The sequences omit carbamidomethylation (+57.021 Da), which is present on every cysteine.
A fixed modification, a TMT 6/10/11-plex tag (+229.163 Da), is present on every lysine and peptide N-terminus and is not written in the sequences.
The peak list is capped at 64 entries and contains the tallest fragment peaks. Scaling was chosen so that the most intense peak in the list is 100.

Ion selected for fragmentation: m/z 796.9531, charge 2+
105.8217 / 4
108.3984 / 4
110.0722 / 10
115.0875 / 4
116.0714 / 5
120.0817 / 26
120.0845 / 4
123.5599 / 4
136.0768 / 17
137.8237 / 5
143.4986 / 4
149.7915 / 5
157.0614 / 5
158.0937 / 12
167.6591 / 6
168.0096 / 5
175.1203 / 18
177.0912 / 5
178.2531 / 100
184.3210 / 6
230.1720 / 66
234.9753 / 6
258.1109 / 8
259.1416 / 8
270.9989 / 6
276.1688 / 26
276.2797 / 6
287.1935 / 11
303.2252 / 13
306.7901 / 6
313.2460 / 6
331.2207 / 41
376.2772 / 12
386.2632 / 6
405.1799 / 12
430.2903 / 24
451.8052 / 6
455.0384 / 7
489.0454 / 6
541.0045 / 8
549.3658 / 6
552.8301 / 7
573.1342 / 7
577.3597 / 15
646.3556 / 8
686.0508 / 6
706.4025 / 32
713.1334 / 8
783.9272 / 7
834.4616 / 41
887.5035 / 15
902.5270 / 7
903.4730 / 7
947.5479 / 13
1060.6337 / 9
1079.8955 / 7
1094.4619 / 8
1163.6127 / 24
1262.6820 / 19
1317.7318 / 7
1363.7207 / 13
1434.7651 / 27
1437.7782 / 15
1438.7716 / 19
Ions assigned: 120.08 [imm F] | 158.09 [y1-NH3] | 175.12 [y1] | 230.17 [tag ion] | 258.11 [int. EQ] | 259.14 [y2-NH3] | 276.17 [y2] | 303.23 [a1] | 331.22 [b1] | 405.18 [int. FEQ] | 430.29 [b2] | 549.37 [a3] | 577.36 [b3] | 646.36 [y6] | 706.40 [b4] | 834.46 [b5] | 887.50 [y8] | 947.55 [b6] | 1060.63 [b7] | 1163.61 [y10] | 1262.68 [y11] | 1317.73 [b10]
Rank 1: TVFEQILGAETR
Confidence: confident, 99%
Modifications: only the fixed ones
Formula: C68[13C]4H118N17[15N]O22
Calculated mass: 1591.8773 Da
Error: +9.0 ppm
Intensity explained: 52%
Cleavages seen: 9 of 11
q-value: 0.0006
Protein's organism: Desulfitobacterium hafniense
Neutral mass: 1591.892 Da
Stretches of unproven order: G8-E10

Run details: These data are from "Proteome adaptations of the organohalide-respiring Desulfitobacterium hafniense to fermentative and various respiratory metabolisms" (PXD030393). The sample was prepared from Desulfitobacterium hafniense DCB-2. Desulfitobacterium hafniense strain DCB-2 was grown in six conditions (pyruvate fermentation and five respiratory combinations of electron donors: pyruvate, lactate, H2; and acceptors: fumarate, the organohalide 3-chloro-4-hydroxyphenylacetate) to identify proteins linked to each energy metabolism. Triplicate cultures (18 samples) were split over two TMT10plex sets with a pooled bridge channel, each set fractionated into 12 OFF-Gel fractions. Conditions of this sample: strain: DCB-2; material: cells; extract: OFF-Gel peptide fraction; fraction: 02. Protease for the digest: trypsin. Spectra were recorded on Orbitrap Fusion Lumos using HCD fragmentation.